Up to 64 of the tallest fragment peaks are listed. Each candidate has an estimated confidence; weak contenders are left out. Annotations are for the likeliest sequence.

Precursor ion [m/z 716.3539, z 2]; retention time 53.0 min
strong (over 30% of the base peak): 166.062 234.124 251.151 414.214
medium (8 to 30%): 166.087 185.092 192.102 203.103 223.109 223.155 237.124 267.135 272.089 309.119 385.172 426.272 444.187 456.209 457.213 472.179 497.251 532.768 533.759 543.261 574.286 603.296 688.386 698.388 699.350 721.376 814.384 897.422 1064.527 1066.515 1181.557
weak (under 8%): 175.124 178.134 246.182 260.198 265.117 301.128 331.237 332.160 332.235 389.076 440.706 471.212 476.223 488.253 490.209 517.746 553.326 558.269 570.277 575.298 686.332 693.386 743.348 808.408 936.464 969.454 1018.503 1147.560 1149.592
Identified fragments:
166.09  y1 +F
267.14  y2 +T
1018.50  y10
1181.56  y11 +Y
251.15  b2 +LH
414.21  b3 +Y
721.38  b6 +IGH
808.41  b7 +S
936.46  b8 +Q
497.25  b9 2+ +G
1064.53  b10 +A
532.77  b10 2+
488.25  b9-H2O 2+
1147.56  b11-H2O
574.29  b11-H2O 2+
223.16  a2
693.39  a6
Top hit: LHYIGHSQGATTF
Reliability: 99%
Elemental formula: C65H94N18O19
Calculated monoisotopic mass: 1430.6943 Da
Precursor mass error: -0.7 ppm
Explained intensity: 39%
Backbone bonds with an ion: 9 of 12
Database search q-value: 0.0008
Taxon: Bombyx mori
Cleavage: one end was not made by the enzyme
Residues whose order the peaks leave open: L1-H2, I4-H6

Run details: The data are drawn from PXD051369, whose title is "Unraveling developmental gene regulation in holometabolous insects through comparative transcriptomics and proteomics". The material is from Bombyx mori. Recorded for this sample: material: whole animal; time: egg, freshly laid (white); stage: egg. Protein digestion was performed with trypsin. Instrument used: Orbitrap Exploris 480. Fragmentation used: HCD.